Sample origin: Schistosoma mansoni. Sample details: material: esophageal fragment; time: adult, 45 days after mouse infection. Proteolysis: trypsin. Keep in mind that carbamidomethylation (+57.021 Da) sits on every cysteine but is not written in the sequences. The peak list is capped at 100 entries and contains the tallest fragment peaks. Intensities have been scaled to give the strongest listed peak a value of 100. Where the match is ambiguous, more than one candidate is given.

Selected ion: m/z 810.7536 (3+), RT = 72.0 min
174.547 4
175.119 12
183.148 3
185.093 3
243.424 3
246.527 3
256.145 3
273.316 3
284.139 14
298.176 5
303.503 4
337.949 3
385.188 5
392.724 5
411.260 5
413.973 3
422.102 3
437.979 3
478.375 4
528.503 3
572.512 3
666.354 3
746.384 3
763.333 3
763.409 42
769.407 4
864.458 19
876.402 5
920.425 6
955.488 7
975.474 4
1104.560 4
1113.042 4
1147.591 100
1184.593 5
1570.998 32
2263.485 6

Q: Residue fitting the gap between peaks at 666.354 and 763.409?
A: It works out to 97.055, which fits proline (P) (residue mass 97.053).

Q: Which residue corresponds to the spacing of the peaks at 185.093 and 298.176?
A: Observed difference: 113.083. Matching residue: leucine or isoleucine (L/I). Residue mass: 113.084.

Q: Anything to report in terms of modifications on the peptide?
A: Modifications to report: none.

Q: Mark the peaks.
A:
| m/z | ion |
|---|---|
| 175.12 | y1 |
| 666.35 | y5 |
| 763.41 | y6 |
| 864.46 | y7 |
| 1147.59 | y9 |
| 185.09 | b2 |
| 298.18 | b3 |
| 411.26 | b4 |
| 769.41 | b7 |
| 955.49 | b8 |
| 1184.59 | b10 |
| 746.38 | y6-NH3 |
| 256.15 | internal PW-CO |
| 284.14 | internal PW |
| 385.19 | internal PWT |

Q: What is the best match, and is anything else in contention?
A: SPIITEQWTQVPWTPYVTQR (near certain, 99%)

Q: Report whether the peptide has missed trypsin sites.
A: Missed cleavages: none.

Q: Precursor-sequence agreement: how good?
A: Taking 810.7533 as the calculated m/z, the error equals +0.4 ppm.